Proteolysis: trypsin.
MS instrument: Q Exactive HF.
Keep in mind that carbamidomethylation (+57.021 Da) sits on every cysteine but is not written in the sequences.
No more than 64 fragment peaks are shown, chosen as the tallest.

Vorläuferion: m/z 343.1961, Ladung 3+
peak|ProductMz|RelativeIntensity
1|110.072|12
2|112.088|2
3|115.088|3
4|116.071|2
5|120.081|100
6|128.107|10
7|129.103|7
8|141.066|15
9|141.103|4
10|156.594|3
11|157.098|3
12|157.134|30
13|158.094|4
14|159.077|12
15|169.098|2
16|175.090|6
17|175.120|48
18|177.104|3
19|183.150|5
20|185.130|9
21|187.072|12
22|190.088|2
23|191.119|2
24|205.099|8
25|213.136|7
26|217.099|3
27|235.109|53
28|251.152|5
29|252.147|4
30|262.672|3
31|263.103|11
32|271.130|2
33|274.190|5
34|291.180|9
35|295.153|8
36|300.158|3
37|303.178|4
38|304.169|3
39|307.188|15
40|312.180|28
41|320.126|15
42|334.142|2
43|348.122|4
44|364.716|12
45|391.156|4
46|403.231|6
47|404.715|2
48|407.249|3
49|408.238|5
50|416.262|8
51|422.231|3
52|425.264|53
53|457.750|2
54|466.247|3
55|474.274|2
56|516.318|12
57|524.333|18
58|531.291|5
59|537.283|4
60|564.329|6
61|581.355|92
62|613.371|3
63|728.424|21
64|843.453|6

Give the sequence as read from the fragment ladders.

With m/z 343.1961 and charge 3+, the precursor has a neutral mass of 1026.566 Da.

From a start of water plus a proton (19.018), the y ions read from the C-terminal end:
y1 175.120: +156.102 = R
y2 312.180: +137.060 = H
y3 425.264: +113.084 = L/I
y4 524.333: +99.069 = V
y5 581.355: +57.022 = G
y6 728.424: +147.069 = F
y7 843.453: +115.029 = D
What remains between the final y ion and the whole peptide (MH+)? 184.12 = a gap that could be A + L/I

b ladder, read from the N-terminal end, beginning with a proton (1.007):
b2 185.130: +184.123 = a gap that could be A + L/I
b3 300.158: +115.028 = D

These steps get as far as <184.123>DFGVLHR, leaving the gaps open. L is written for L/I.

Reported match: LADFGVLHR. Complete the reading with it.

Gap 184.123 -> LA (184.121)
Its calculated mass is 1026.561 Da, and the precursor gives 1026.566.

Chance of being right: 0.99
Ion assignments: immonium H = 110.072, immonium R-NH3 = 112.088, immonium F = 120.081, int. GV-CO = 129.103, y2++ = 156.594, int. GV = 157.098, a2 = 157.134, y1-NH3 = 158.094, int. AD-CO = 159.077, y1 = 175.120, int. FG-CO = 177.104, b2 = 185.130, int. AD = 187.072, int. FG = 205.099, y3++ = 213.136, int. DF-CO = 235.109, int. LH = 251.152, y4++ = 262.672, int. DF = 263.103, y5++ = 291.180, y2-NH3 = 295.153, b3 = 300.158, int. FGV = 304.169, y2 = 312.180, int. DFG = 320.126, int. ADF = 334.142, y6++ = 364.716, y3-NH3 = 408.238, y7++ = 422.231, y3 = 425.264, y8++ = 457.750, y4 = 524.333, y5-NH3 = 564.329, y5 = 581.355, y6 = 728.424, y7 = 843.453